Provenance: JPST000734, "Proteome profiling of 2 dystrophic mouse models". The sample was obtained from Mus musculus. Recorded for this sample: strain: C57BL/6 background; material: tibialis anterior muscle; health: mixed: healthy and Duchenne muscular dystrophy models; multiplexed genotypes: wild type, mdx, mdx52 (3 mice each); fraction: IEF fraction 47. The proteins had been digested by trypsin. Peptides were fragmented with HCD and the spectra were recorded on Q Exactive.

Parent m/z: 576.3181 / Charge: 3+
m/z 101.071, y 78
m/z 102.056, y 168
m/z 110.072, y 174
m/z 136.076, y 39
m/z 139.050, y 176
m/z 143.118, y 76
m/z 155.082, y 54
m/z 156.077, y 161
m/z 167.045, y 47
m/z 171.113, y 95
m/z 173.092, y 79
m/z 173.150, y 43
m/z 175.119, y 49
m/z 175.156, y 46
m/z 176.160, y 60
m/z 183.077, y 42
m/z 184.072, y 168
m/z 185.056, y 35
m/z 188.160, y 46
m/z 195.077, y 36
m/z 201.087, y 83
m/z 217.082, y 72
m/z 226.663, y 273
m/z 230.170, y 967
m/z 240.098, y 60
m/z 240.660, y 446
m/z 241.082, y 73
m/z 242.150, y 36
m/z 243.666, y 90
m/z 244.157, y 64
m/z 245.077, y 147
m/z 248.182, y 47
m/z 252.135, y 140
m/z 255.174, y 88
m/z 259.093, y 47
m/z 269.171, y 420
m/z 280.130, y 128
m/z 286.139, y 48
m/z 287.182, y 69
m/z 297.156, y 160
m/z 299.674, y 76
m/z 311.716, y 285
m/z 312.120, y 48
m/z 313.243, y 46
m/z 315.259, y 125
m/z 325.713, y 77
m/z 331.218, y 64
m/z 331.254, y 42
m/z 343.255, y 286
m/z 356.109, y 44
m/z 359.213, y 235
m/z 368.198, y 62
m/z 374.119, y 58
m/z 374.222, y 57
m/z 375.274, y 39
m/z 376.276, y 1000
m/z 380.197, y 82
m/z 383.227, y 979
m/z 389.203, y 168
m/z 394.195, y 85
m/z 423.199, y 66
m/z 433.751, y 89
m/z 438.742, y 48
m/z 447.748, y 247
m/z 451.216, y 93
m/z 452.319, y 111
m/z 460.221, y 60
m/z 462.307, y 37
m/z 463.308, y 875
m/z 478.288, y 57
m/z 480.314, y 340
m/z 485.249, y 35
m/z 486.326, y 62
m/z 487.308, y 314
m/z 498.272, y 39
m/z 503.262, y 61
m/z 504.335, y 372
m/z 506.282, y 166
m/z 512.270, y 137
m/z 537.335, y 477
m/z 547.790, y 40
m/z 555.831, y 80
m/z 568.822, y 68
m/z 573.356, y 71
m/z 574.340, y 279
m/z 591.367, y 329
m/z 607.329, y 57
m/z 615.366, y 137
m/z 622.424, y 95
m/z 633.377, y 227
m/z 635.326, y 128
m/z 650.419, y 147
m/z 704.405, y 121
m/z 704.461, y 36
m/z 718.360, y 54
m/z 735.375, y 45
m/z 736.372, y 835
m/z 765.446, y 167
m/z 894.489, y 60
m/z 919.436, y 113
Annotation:
ion	m/z
y(1)	376.276
y(2)	504.335
y(3)	633.377
b(1)	343.255
b(2)	480.314
b(2)(2+)	240.660
b(3)	537.335
b(3)(2+)	269.171
b(4)	650.419
b(4)(2+)	325.713
b(5)	765.446
b(5)(2+)	383.227
b(6)	894.489
b(6)(2+)	447.748
b(7)(2+)	512.270
b(8)(2+)	547.790
y(2)-H2O	486.326
y(2)-NH3	487.308
y(2)-NH3(2+)	244.157
y(3)-H2O	615.366
b(2)-H2O	462.307
b(5)-H2O(2+)	374.222
b(6)-H2O(2+)	438.742
b(7)-H2O(2+)	503.262
a(1)	315.259
a(2)	452.319
a(4)	622.424
GL-CO internal	143.118
GL internal	171.113
EA-CO internal	173.092
EA-H2O internal	183.077
EA internal	201.087
DE-CO internal	217.082
EE-H2O internal	241.082
DE internal	245.077
EE internal	259.093
GLD internal	286.139
DEE-H2O internal	356.109
DEE internal	374.119
HGLD internal	423.199
imm Q	101.071
imm E	102.056
imm H	110.072
intact tag	230.170
Potential peptides:
  [+229.1629]-LHGLDEEAEQK[+229.1629] | confident, 99%
Molecular formula: C69[13C]8H125N17[15N]2O25; Mass error: +1.3 ppm; Explained intensity: 56%; Backbone bonds with an ion: 10 of 10